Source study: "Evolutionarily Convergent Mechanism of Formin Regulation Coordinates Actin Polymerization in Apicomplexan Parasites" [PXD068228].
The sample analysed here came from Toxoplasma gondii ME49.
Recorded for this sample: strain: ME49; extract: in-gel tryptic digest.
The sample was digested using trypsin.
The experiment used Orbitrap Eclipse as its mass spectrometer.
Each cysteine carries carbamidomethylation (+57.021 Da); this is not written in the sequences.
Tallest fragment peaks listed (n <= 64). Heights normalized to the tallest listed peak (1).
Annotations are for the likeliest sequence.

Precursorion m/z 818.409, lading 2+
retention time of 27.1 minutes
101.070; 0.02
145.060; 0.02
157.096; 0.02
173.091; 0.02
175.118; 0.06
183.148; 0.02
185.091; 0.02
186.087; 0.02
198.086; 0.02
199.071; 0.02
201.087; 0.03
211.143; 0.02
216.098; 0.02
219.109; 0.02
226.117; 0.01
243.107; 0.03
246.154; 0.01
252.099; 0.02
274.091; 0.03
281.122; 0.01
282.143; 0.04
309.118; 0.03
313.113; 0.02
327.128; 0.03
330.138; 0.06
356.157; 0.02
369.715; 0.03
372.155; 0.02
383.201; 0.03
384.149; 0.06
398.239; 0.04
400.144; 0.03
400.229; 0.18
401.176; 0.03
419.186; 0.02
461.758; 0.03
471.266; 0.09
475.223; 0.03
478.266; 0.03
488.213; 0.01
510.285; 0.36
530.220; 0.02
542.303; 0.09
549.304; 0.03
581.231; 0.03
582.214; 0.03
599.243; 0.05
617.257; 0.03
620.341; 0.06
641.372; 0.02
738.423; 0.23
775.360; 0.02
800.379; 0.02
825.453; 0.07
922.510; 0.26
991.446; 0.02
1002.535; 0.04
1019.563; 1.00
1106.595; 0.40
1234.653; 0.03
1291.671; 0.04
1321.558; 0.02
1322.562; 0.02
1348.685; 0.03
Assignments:
m/z 101.070: imm(Q)
m/z 145.060: int SG
m/z 157.096: int SP-CO
m/z 173.091: a2
m/z 175.118: y1
m/z 185.091: int SP
m/z 186.087: int GQ
m/z 198.086: int QS-H2O
m/z 201.087: b2
m/z 216.098: int QS
m/z 226.117: int PQ
m/z 243.107: int GGQ
m/z 282.143: int SPP
m/z 327.128: b4-H2O
m/z 330.138: int SGGQ
m/z 383.201: y3-NH3
m/z 384.149: b5-H2O
m/z 400.229: y3
m/z 461.758: y9 2+
m/z 471.266: y4
m/z 478.266: int PPSPV
m/z 510.285: y10 2+
m/z 530.220: b6
m/z 542.303: y5
m/z 549.304: int PPSPVA
m/z 599.243: b7-H2O
m/z 617.257: b7
m/z 641.372: y6
m/z 738.423: y7
m/z 825.453: y8
m/z 922.510: y9
m/z 1002.535: y10-NH3
m/z 1019.563: y10
m/z 1106.595: y11
m/z 1234.653: y12
m/z 1291.671: y13
m/z 1348.685: y14
Rank 1: EASGGQSPPSPVAAPQR, 99%
PTMs: none | Formula: C68H110N22O25 | Theoretical neutral mass: 1634.8012 Da | Bonds covered: 14 of 16 | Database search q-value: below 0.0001 | Source protein: Hydrolase, NUDIX family protein (TGME49_227450, S8GFM7) | Location: 1233-1249 | Neutral mass: 1634.803 Da | Order taken from the database: E1-A2, P15-Q16